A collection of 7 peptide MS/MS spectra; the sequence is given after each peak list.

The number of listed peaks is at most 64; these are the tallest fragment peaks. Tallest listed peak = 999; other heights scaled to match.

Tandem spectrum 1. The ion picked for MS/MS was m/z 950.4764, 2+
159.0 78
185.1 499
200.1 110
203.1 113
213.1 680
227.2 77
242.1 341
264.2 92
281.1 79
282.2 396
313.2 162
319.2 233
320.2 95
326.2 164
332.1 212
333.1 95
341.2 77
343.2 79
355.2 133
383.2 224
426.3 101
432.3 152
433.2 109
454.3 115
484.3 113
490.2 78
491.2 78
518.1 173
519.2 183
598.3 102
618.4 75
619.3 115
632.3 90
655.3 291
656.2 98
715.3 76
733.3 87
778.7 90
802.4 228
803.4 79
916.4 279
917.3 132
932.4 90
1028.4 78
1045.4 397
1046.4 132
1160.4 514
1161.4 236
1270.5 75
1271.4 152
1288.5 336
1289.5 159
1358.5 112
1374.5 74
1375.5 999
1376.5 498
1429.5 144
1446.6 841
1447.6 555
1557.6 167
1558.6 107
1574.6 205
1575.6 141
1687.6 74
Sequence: VLLQASQDENFGNTTPR[+10.0083]
Estimated confidence: 99%
Could also be: none close
Calculated monoisotopic mass: 1898.9362 Da
Precursor mass error: +1.1 ppm
Intensity explained: 73%
Precursor neutral mass: 1898.938 Da
Peak annotations: {"y2": 282.2, "y3": 383.2, "y4": 484.3, "y5": 598.3, "y6": 655.3, "y7": 802.4, "y8": 916.4, "y9": 1045.4, "y10": 1160.4, "y11": 1288.5, "y12": 1375.5, "y13": 1446.6, "y14": 1574.6, "b2": 213.1, "b3": 326.2, "b4": 454.3, "y2-H2O": 264.2, "y9-NH3": 1028.4, "y11-H2O": 1270.5, "y11-NH3": 1271.4, "y12-NH3": 1358.5, "y13-NH3": 1429.5, "y14-NH3": 1557.6, "a4": 426.3, "a2 or y1": 185.1, "y6 isotope": 656.2, "y7 isotope": 803.4, "y8 isotope": 917.3, "y9 isotope": 1046.4, "y10 isotope": 1161.4, "y11 isotope": 1289.5, "y12 isotope": 1376.5, "y13 isotope": 1447.6, "y14-NH3 isotope": 1558.6, "y14 isotope": 1575.6}

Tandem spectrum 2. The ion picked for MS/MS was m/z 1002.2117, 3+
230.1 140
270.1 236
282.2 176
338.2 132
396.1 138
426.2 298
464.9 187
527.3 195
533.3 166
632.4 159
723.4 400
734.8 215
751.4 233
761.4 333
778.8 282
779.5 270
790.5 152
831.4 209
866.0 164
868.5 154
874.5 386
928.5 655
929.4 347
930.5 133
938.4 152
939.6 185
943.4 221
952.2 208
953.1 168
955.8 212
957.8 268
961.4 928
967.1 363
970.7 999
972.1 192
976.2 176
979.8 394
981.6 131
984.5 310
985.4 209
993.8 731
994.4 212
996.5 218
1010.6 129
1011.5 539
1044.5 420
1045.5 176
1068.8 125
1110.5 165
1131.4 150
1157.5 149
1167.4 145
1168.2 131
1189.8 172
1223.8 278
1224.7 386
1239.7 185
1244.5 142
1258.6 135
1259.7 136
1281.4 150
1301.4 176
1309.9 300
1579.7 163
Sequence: VTSVGNPTIK[+8.0142]PHSVPSHTLPSHPVTPSSK[+8.0142]
Estimated confidence: 99%
Could also be: none close
Calculated monoisotopic mass: 3003.6113 Da
Precursor mass error: +0.7 ppm
Intensity explained: 25%
Precursor neutral mass: 3003.613 Da
Peak annotations: {"y4": 426.2, "y5": 527.3, "y7": 723.4, "y10": 1044.5, "y11": 1157.5, "y12": 1258.6, "y15": 1579.7, "y15^2": 790.5, "y18^2": 952.2, "y20^2": 1068.8, "y25^2": 1309.9, "b17^2": 874.5, "b3-H2O": 270.1, "b19-H2O^2": 972.1, "b12 or b24^2": 1239.7, "y24^2 or b25-H2O^2": 1281.4, "precursor-H2O^3": 996.5, "y10 isotope": 1045.5}

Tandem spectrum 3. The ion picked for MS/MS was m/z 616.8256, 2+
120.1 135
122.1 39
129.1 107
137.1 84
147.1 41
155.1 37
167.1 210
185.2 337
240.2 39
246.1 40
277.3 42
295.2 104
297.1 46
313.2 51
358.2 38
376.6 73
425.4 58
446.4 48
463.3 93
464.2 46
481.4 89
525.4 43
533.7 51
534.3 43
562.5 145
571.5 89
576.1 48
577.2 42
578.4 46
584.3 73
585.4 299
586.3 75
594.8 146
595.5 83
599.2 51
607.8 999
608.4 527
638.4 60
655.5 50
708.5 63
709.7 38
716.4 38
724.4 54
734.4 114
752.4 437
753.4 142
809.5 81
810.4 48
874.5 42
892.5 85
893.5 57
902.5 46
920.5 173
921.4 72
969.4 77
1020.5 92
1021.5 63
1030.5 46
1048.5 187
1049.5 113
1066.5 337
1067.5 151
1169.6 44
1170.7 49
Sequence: R[+10.0083]PC[+57.0215]TLNPAQR[+10.0083]
Estimated confidence: 99%
Could also be: none close
Calculated monoisotopic mass: 1231.6359 Da
Precursor mass error: +0.6 ppm
Intensity explained: 60%
Precursor neutral mass: 1231.637 Da
Peak annotations: {"y1": 185.2, "y2": 313.2, "y4": 481.4, "y5": 595.5, "y6": 708.5, "y7": 809.5, "y8": 969.4, "y9": 1066.5, "b5": 638.4, "b6": 752.4, "b8": 920.5, "b9": 1048.5, "y1-H2O": 167.1, "y2-H2O": 295.2, "y4-H2O": 463.3, "y5-NH3": 578.4, "b2-H2O": 246.1, "b6-H2O": 734.4, "b8-H2O": 902.5, "b9-H2O": 1030.5, "a6": 724.4, "a8": 892.5, "a9": 1020.5, "precursor-H2O^2": 607.8, "y6 isotope": 709.7, "b6 isotope": 753.4, "y7 isotope": 810.4, "b8 isotope": 921.4, "y9 isotope": 1067.5}

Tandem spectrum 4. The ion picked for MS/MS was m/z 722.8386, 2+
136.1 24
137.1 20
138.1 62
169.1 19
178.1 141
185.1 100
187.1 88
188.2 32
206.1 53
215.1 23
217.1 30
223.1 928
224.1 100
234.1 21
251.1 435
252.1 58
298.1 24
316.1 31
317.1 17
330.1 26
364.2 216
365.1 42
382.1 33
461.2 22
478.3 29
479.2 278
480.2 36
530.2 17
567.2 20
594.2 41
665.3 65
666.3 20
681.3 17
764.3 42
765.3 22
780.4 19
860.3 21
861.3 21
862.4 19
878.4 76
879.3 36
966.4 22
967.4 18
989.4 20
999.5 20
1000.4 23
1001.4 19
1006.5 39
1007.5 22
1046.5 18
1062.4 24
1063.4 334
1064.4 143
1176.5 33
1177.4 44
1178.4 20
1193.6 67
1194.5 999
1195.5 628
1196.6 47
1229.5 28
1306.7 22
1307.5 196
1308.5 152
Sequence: HIMGQNVADYMR[+10.0083]
Estimated confidence: 99%
Could also be: none close
Calculated monoisotopic mass: 1443.6627 Da
Precursor mass error: -0.0 ppm
Intensity explained: 83%
Precursor neutral mass: 1443.663 Da
Peak annotations: {"y1": 185.1, "y2": 316.1, "y3": 479.2, "y4": 594.2, "y5": 665.3, "y6": 764.3, "y7": 878.4, "y8": 1006.5, "y9": 1063.4, "y10": 1194.5, "y11": 1307.5, "b2": 251.1, "b3": 382.1, "b5": 567.2, "b6": 681.3, "b7": 780.4, "b9": 966.4, "y2-H2O": 298.1, "y3-H2O": 461.2, "y7-H2O": 860.3, "y7-NH3": 861.3, "y8-NH3": 989.4, "y9-NH3": 1046.5, "y10-H2O": 1176.5, "y10-NH3": 1177.4, "b2-NH3": 234.1, "b3-H2O": 364.2, "a2": 223.1, "imm Y": 136.1, "y3 isotope": 480.2, "y5 isotope": 666.3, "y6 isotope": 765.3, "y7 isotope": 879.3, "y8 isotope": 1007.5, "y9 isotope": 1064.4, "y10-NH3 isotope": 1178.4, "y10 isotope": 1195.5, "y11 isotope": 1308.5}

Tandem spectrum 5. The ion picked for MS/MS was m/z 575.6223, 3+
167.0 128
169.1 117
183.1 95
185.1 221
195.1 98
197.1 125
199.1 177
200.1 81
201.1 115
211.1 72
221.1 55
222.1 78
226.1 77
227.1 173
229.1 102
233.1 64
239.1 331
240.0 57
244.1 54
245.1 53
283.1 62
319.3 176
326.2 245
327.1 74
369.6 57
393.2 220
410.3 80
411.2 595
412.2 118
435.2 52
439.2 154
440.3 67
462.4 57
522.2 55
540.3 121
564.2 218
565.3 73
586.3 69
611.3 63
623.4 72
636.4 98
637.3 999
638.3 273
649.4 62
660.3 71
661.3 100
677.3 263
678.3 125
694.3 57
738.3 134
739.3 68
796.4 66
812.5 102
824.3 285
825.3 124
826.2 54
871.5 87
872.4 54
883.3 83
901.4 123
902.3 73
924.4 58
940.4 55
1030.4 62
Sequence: THPVEIFYTPEPER[+10.0083]
Estimated confidence: 99%
Could also be: none close
Calculated monoisotopic mass: 1723.8445 Da
Precursor mass error: +0.3 ppm
Intensity explained: 63%
Precursor neutral mass: 1723.845 Da
Peak annotations: {"y1": 185.1, "y3": 411.2, "y4": 540.3, "y5": 637.3, "y5^2": 319.3, "y6": 738.3, "y7": 901.4, "y13^2": 812.5, "b2": 239.1, "b3^2": 169.1, "b4": 435.2, "b5": 564.2, "b6": 677.3, "b7": 824.3, "y1-H2O": 167.0, "y3-H2O": 393.2, "y4-H2O": 522.2, "y7-H2O": 883.3, "y8-H2O": 1030.4, "b2-H2O": 221.1, "a2": 211.1, "y3 isotope": 412.2, "b5 isotope": 565.3, "y5 isotope": 638.3, "b6 isotope": 678.3, "y6 isotope": 739.3, "b7 isotope": 825.3, "y7 isotope": 902.3}

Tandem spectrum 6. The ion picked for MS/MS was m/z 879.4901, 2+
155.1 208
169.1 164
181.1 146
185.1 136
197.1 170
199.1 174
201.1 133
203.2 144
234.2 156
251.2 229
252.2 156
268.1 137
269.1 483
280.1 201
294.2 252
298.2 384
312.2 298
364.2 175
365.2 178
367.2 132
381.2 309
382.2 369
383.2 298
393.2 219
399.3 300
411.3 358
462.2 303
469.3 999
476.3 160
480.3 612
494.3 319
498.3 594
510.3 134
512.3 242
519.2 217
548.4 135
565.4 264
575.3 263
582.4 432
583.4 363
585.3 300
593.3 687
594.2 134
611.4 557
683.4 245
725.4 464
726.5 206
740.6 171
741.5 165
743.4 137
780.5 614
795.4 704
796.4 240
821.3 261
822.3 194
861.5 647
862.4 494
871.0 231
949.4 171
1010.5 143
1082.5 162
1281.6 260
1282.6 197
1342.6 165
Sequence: K[+8.0142]NLLAQENVETQNLK[+8.0142]
Estimated confidence: 99%
Could also be: none close
Calculated monoisotopic mass: 1756.9654 Da
Precursor mass error: +0.1 ppm
Intensity explained: 17%
Precursor neutral mass: 1756.966 Da
Peak annotations: {"y1": 155.1, "y2": 268.1, "y3": 382.2, "y4": 510.3, "y5": 611.4, "y6": 740.6, "y9": 1082.5, "y11": 1281.6, "b2": 251.2, "b3": 364.2, "b5": 548.4, "y3-NH3": 365.2, "b2-NH3": 234.2, "y11 isotope": 1282.6}

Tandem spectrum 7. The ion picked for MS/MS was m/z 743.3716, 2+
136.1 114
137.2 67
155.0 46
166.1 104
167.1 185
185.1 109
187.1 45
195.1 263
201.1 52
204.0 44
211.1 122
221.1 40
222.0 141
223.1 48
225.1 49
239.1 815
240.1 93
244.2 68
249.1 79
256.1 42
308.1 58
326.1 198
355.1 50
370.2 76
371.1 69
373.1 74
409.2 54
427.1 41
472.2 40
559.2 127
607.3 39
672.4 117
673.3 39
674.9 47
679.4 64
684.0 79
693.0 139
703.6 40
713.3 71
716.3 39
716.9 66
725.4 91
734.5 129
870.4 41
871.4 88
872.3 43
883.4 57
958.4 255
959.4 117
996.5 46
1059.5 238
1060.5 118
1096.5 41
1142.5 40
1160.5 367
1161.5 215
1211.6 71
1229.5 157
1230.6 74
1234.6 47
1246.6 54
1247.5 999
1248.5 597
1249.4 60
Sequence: THSTTSQAISVGMR[+10.0083]
Estimated confidence: 99%
Could also be: none close
Calculated monoisotopic mass: 1484.7281 Da
Precursor mass error: +0.4 ppm
Intensity explained: 73%
Precursor neutral mass: 1484.729 Da
Peak annotations: {"y1": 185.1, "y3": 373.1, "y4": 472.2, "y5": 559.2, "y6": 672.4, "y8": 871.4, "y9": 958.4, "y10": 1059.5, "y11": 1160.5, "y12": 1247.5, "y13^2": 693.0, "b2": 239.1, "b3": 326.1, "b4": 427.1, "y1-H2O": 167.1, "y3-H2O": 355.1, "y12-H2O": 1229.5, "b2-H2O": 221.1, "b2-NH3": 222.0, "b3-H2O": 308.1, "b4-H2O": 409.2, "b10-H2O": 996.5, "b11-NH3": 1096.5, "a2": 211.1, "y7-H2O or b7-H2O": 725.4, "precursor-H2O^2": 734.5, "y6 isotope": 673.3, "y8 isotope": 872.3, "y9 isotope": 959.4, "y10 isotope": 1060.5, "y11 isotope": 1161.5, "y12 isotope": 1248.5}

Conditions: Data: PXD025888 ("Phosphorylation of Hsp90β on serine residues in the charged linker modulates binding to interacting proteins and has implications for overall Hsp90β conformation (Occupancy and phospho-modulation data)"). In terms of species, the sample is from Homo sapiens. Acquisition instrument: Orbitrap Fusion. Fragment masses are of low resolution, good to about 0.5 m/z.